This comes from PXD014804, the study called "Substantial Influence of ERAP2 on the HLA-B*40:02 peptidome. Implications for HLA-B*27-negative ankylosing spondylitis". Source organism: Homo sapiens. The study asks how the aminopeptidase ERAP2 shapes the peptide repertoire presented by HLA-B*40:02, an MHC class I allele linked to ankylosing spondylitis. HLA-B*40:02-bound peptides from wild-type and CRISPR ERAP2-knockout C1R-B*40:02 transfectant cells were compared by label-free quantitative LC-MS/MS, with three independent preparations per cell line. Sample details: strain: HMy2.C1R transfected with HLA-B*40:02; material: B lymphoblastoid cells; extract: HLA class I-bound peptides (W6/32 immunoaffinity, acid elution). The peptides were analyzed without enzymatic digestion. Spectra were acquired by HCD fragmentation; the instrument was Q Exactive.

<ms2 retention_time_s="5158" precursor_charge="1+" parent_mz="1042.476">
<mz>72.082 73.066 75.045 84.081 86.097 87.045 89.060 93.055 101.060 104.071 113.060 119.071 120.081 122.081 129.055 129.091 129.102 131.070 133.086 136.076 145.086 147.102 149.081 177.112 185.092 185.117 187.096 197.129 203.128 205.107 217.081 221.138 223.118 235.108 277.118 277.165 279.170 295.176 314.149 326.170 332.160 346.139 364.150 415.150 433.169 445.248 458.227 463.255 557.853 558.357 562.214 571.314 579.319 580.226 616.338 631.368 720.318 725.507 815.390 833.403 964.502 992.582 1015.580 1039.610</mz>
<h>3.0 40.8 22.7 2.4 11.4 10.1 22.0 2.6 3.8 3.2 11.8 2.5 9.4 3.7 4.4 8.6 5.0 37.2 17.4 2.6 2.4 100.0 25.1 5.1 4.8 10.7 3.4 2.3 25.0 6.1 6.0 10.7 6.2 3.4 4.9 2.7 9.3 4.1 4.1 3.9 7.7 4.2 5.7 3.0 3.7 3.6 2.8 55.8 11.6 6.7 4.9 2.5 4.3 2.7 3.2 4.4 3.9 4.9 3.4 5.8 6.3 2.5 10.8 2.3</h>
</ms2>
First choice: SEFSEPSFI
Confidence in the match: 98%
Modifications: none
Molecular formula: C48H67N9O17
Matched intensity: 18%
Backbone bonds with an ion: 4 of 8
Precursor neutral mass: 1041.469 Da
Fragment matches: [(86.097, "imm. L/I"), (120.081, "imm. F"), (217.081, "b2"), (279.170, "y2"), (364.150, "b3"), (433.169, "b4-H2O"), (445.248, "y4-H2O"), (463.255, "y4"), (562.214, "b5-H2O"), (580.226, "b5")]